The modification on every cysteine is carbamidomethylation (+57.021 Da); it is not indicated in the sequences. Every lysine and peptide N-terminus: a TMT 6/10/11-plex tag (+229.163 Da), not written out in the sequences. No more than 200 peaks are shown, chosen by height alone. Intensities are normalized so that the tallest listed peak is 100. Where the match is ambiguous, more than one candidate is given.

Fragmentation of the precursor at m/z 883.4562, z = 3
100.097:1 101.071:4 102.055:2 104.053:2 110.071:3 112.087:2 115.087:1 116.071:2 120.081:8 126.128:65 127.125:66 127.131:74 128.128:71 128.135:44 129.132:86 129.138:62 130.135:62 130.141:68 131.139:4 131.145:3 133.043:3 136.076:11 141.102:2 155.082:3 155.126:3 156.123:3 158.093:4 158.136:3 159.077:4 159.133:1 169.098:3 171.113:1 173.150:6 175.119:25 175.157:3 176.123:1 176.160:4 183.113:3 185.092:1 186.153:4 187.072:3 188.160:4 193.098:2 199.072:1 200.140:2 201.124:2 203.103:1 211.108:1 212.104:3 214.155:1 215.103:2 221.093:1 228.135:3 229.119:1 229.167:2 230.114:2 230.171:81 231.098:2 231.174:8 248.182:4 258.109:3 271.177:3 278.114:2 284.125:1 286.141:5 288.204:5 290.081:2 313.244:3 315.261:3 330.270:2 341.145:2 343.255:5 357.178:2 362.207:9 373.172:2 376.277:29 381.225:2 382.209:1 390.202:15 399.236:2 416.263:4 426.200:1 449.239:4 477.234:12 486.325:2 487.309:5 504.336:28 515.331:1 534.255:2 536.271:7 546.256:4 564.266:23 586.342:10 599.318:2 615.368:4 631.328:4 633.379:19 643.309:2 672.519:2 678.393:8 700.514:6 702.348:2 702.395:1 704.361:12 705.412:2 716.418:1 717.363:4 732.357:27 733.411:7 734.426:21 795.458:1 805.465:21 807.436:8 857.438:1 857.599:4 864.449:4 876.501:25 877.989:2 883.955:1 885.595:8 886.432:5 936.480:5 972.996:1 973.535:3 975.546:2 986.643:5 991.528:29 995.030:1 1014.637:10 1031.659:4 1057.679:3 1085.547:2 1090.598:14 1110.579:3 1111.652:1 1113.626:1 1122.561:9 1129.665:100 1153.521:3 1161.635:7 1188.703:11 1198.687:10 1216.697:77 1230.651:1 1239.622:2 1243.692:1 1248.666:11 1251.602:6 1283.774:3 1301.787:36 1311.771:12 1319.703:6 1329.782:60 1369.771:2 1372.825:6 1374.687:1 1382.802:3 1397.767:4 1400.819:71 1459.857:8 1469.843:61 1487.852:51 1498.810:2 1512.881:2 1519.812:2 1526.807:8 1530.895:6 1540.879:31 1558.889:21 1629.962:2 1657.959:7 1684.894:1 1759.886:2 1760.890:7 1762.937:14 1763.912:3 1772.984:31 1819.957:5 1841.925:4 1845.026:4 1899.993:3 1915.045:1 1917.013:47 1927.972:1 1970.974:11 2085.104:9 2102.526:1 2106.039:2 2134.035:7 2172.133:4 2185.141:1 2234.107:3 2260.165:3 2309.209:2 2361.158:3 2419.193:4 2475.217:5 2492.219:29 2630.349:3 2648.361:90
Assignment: CSSPAPGPGKEWEEYVQIR - 99%
Mods: only the fixed ones
Calculated mass: 2647.3470 Da
Error: -0.1 ppm
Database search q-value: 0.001
Protein: Actin-histidine N-methyltransferase (SETD3, Q86TU7)
Protein's organism: Homo sapiens
Observed mass: 2647.347 Da
Residues whose order the peaks leave open: P4-A5, P8-K10
Peak identities: 101.071 immonium Q, 102.055 immonium E, 112.087 immonium R-17, 126.128 reporter ion, 127.125 reporter ion, 127.131 reporter ion, 128.128 reporter ion, 128.135 reporter ion, 129.132 reporter ion, 129.138 reporter ion, 130.135 reporter ion, 130.141 reporter ion, 131.139 reporter ion, 131.145 reporter ion, 133.043 immonium C(cam), 136.076 immonium Y, 158.093 y_1-17, 175.119 y_1, 176.123 y_1+i, 212.104 internal GPG, 230.171 tag ion, 231.174 tag ion+i, 271.177 y_2-17, 288.204 y_2, 362.207 a_1, 390.202 b_1, 399.236 y_3-17, 416.263 y_3, 449.239 a_2, 477.234 b_2, 515.331 y_4, 536.271 a_3, 546.256 b_3-18, 564.266 b_3, 643.309 b_4-18, 678.393 y_5, 704.361 a_5, 732.357 b_5, 795.458 internal PGPGKE, 807.436 y_6, 886.432 b_7, 936.480 y_7, 1122.561 y_8, 1251.602 y_9, 1369.771 a_10, 1397.767 b_10, 1498.810 a_11, 1526.807 b_11, 1762.937 y_12, 1819.957 y_13, 1841.925 b_13, 1899.993 y_14-17, 1917.013 y_14, 1970.974 b_14, 2085.104 y_16, 2106.039 a_15, 2134.035 b_15, 2172.133 y_17, 2361.158 b_17, 2648.361 p

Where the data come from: The specimen is from Homo sapiens. Sample details: strain: iPSC line with NKX2-1 GFP and SFTPC tdTomato reporters; material: iPSC-derived alveolar epithelial type 2 cells; genotype: doxycycline-inducible KRAS G12D in AAVS1; extract: whole proteome; tmt mix: doxycycline vs vehicle. Protein cleavage by trypsin. Mass spectrometer used: Q Exactive HF-X. Multiply charged fragments may be listed at their singly charged m/z, since the data were charge-deconvoluted.